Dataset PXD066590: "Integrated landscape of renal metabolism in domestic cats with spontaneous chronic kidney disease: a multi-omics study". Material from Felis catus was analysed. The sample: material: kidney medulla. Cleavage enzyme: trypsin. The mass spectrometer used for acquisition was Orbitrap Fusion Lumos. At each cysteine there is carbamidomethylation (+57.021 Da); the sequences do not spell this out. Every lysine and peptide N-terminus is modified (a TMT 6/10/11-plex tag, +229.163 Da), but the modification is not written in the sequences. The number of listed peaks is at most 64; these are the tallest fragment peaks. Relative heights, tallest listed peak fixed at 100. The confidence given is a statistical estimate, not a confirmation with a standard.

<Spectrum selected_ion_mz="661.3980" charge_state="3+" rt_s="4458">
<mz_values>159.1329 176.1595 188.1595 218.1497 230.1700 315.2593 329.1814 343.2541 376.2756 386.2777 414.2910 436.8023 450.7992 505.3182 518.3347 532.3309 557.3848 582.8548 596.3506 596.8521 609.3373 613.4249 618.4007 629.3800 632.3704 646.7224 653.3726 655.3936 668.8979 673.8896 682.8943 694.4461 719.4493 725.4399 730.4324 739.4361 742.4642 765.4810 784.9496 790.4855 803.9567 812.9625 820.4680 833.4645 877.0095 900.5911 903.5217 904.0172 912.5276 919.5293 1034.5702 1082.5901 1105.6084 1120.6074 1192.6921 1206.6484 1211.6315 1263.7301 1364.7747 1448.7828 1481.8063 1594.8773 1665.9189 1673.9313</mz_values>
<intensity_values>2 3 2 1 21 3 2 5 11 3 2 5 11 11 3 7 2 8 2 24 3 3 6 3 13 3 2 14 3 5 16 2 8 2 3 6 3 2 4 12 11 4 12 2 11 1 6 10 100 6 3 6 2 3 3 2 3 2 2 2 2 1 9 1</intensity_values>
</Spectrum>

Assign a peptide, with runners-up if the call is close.
LAKEYEATLEK 99%

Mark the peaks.
596.8521: b(6)^2
230.1700: cleaved tag
682.8943: b(8)^2
655.3936: prec-H2O^3
632.3704: b(7)^2
790.4855: y(5)
820.4680: y(10)^2
450.7992: b(4)^2
376.2756: y(1)
803.9567: b(10)^2
505.3182: y(2)
719.4493: y(4)
532.3309: b(5)^2
739.4361: b(9)^2
919.5293: y(6)
618.4007: y(3)
1082.5901: y(7)
343.2541: b(1)
673.8896: b(8)-H2O^2
784.9496: y(9)^2
315.2593: a(1)
730.4324: b(9)-H2O^2
386.2777: b(3)^2
1211.6315: y(8)
1192.6921: b(6)
414.2910: b(2)
1263.7301: b(7)
1364.7747: b(8)
900.5911: b(4)

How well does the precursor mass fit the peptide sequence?
Expected m/z 661.3974; deviation +0.9 ppm.